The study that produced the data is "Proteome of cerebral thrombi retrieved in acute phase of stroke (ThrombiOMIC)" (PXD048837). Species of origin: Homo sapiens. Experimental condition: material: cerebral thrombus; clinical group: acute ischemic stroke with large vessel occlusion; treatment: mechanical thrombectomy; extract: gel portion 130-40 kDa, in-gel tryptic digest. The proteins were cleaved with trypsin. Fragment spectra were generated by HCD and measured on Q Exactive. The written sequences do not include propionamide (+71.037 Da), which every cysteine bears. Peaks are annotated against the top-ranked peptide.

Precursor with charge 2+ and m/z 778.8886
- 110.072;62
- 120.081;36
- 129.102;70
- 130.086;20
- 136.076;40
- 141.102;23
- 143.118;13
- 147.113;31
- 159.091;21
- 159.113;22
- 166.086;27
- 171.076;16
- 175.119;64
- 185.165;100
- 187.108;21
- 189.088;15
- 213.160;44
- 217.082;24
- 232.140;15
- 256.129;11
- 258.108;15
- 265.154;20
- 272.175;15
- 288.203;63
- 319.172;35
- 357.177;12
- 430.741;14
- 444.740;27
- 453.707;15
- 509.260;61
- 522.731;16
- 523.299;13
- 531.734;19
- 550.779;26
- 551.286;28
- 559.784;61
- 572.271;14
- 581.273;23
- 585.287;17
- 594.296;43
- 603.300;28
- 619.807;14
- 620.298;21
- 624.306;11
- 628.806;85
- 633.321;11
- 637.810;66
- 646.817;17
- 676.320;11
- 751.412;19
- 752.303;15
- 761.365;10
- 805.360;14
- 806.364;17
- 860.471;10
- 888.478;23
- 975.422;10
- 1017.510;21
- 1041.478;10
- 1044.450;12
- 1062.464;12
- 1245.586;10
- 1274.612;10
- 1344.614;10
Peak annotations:
m/z 185.165: a2
m/z 637.810: b12-H2O^2+
m/z 110.072: immonium H
m/z 559.784: b10^2+
m/z 509.260: b9^2+
m/z 213.160: b2
m/z 594.296: b11-H2O^2+
m/z 120.081: immonium F
m/z 551.286: b5
m/z 603.300: b11^2+
m/z 444.740: b8^2+
m/z 166.086: y1
m/z 550.779: b10-H2O^2+
m/z 888.478: b8
m/z 159.113: internal-VS-CO
m/z 620.298: y11-H2O^2+
m/z 1017.510: b9
m/z 187.108: internal-VS
m/z 265.154: y2
m/z 751.412: b7
m/z 646.817: b12^2+
m/z 806.364: y7
m/z 171.076: internal-TS-H2O
m/z 189.088: internal-TS
m/z 572.271: y10^2+
m/z 523.299: a5
m/z 860.471: a8
m/z 1344.614: y12
m/z 1274.612: b12-H2O
Suggested sequence: LVSNHSLHETSSVF 0.99
Modifications: none; Theoretical neutral mass: 1555.7631 Da; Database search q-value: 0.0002; Protein match: Filamin-A (FLNA, P21333); Measured neutral mass: 1555.763 Da; Order not shown by the fragments: L1-V2, S3-N4, S6-L7